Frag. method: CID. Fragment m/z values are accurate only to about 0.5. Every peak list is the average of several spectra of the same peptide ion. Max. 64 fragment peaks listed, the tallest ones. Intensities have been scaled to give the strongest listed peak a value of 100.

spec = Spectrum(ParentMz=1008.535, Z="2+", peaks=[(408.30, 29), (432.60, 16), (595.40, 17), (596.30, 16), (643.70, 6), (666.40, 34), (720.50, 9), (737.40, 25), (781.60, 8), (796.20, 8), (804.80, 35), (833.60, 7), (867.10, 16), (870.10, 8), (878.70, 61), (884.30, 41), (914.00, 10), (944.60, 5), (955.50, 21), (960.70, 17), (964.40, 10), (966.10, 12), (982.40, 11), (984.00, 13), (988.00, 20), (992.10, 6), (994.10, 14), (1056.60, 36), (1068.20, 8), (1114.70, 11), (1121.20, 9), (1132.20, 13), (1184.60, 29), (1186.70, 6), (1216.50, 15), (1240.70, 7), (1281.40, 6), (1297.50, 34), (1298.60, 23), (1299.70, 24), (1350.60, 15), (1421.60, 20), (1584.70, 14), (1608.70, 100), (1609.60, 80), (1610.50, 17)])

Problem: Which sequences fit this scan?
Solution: M(ox)LFPTLLQTAFAAYLGSR (almost certain, 99%)

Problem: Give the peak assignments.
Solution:
y5	595.40
y6 +A	666.40
y7 +A	737.40
y8 +F	884.30
y9 +A	955.50
y10 +T	1056.60
y11 +Q	1184.60
y12 +L	1297.50
y15 +PTL	1608.70
y15++	804.80
y16++ +F	878.70
b3 +M(ox)LF	408.30
b8	960.70
b12	1350.60
b13 +A	1421.60
b14 +Y	1584.70
y7-NH3	720.50
b10-H2O	1114.70
y12 iso1	1298.60
y15 iso1	1609.60

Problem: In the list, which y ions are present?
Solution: y5, y6, y7, y8, y9, y10, y11, y12, y15 and y16.